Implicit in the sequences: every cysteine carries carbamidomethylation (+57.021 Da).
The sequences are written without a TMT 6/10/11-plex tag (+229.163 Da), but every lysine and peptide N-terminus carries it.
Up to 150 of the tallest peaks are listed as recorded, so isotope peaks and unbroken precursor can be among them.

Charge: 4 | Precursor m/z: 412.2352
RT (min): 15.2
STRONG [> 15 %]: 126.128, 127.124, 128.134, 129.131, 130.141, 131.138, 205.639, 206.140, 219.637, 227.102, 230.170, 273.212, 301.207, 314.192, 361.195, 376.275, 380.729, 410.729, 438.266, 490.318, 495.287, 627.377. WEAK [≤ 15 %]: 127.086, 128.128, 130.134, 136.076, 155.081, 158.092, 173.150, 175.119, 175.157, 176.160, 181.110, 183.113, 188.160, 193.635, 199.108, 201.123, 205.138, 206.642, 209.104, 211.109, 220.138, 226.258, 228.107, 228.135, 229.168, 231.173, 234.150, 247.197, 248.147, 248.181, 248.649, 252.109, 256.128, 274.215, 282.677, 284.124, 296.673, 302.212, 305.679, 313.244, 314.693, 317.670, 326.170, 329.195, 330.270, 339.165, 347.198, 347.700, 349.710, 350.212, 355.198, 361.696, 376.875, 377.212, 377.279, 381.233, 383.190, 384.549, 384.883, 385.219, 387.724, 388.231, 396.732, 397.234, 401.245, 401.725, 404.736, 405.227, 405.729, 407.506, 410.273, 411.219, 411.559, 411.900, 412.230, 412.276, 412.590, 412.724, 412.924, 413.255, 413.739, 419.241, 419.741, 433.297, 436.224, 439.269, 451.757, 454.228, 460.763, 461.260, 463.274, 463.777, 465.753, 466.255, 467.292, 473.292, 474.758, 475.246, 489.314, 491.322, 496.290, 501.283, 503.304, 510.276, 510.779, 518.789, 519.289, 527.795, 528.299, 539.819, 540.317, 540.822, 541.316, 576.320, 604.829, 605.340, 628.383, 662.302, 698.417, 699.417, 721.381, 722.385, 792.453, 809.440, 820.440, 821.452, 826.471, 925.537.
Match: AHGPEVQAHNK
Confidence: very strong, 99%
Other contenders: -
Mods: only the fixed ones
Formula: C66[13C]8H118N20[15N]2O20
Precursor error: +0.9 ppm
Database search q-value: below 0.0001
Protein match: Disks large homolog 5 (DLG5, Q8TDM6)
Protein's organism: Homo sapiens
Residues the ladder does not order: none
Annotated peaks:
m/z 126.128: reporter ion
m/z 127.086: internal GP-CO
m/z 127.124: reporter ion
m/z 128.128: reporter ion
m/z 128.134: reporter ion
m/z 129.131: reporter ion
m/z 130.134: reporter ion
m/z 130.141: reporter ion
m/z 131.138: reporter ion
m/z 155.081: internal GP
m/z 181.110: internal AH-CO
m/z 199.108: internal PE-CO
m/z 209.104: internal AH
m/z 219.637: b2^2
m/z 220.138: b2^2 isotope
m/z 227.102: internal PE
m/z 228.107: internal PE isotope
m/z 228.135: internal VQ
m/z 230.170: whole tag
m/z 231.173: whole tag isotope
m/z 248.147: b3^2
m/z 248.649: b3^2 isotope
m/z 252.109: internal HN
m/z 273.212: a1
m/z 274.215: a1 isotope
m/z 284.124: internal GPE
m/z 296.673: b4^2
m/z 301.207: b1
m/z 302.212: b1 isotope
m/z 305.679: y3-NH3^2
m/z 314.192: y3^2
m/z 314.693: y3^2 isotope
m/z 326.170: internal PEV
m/z 349.710: y4^2
m/z 350.212: y4^2 isotope
m/z 361.195: b5^2
m/z 361.696: b5^2 isotope
m/z 376.275: y1
m/z 377.279: y1 isotope
m/z 383.190: internal GPEV
m/z 384.549: y8^3
m/z 384.883: y8^3 isotope
m/z 385.219: y8^3 2nd isotope
m/z 401.725: b6-H2O^2
m/z 405.227: y5-NH3^2
m/z 405.729: y5-NH3^2 isotope
m/z 410.273: a2
m/z 438.266: b2
m/z 439.269: b2 isotope
m/z 454.228: internal PEVQ
m/z 463.274: y6^2
m/z 463.777: y6^2 isotope
m/z 465.753: b7-H2O^2
m/z 466.255: b7-H2O^2 isotope
m/z 467.292: a3
m/z 473.292: y2-NH3
m/z 474.758: b7^2
m/z 490.318: y2
m/z 491.322: y2 isotope
m/z 495.287: b3
m/z 496.290: b3 isotope
m/z 510.276: b8^2
m/z 510.779: b8^2 isotope
m/z 518.789: y7-H2O^2
m/z 519.289: y7-H2O^2 isotope
m/z 527.795: y7^2
m/z 528.299: y7^2 isotope
m/z 576.320: y8^2
m/z 604.829: y9^2
m/z 627.377: y3
m/z 628.383: y3 isotope
m/z 698.417: y4
m/z 699.417: y4 isotope
m/z 721.381: b5
m/z 722.385: b5 isotope
m/z 809.440: y5-NH3
m/z 826.471: y5
m/z 925.537: y6

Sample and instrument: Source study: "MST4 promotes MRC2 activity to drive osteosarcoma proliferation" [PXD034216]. The sample under study is from Homo sapiens. The sample: strain: SaOS-2; material: osteosarcoma cells; tmt mix: MST4 overexpression and empty vector control, three replicates each. Digest: trypsin. Mass spectrometer: Orbitrap Fusion. Fragmentation method: HCD.